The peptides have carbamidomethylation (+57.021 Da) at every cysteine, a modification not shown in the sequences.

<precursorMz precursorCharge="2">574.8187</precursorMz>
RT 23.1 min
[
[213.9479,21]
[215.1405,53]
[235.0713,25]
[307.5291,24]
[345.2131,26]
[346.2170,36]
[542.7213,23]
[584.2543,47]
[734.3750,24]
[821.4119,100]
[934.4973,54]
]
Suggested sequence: ITLSGTNSK(lac)R (low)
Precursor neutral mass: 1147.623 Da
Explained peaks:
[
[213.9479,21] <unknown>
[215.1405,53] <b2>
[235.0713,25] <unknown>
[307.5291,24] <unknown>
[345.2131,26] <unknown>
[346.2170,36] <unknown>
[542.7213,23] <unknown>
[584.2543,47] <unknown>
[734.3750,24] <y6>
[821.4119,100] <y7>
[934.4973,54] <y8>
]

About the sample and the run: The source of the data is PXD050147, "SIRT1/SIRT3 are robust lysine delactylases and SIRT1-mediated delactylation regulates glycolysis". In terms of species, the sample is from Homo sapiens. HepG2 cell lysates were digested in solution with trypsin. Peptides were enriched with pan anti-Kla or pan anti-Kac antibody beads in NETN buffer, eluted with 0.1% TFA, and analysed label-free on a Q Exactive HF. Sample details: strain: HepG2; material: cells; health: hepatoblastoma; genotype: wild type; extract: lysine lactylation peptide enrichment (pan anti-Kla). Proteins were subjected to digestion with trypsin. Fragmentation by HCD; spectra measured on Q Exactive HF.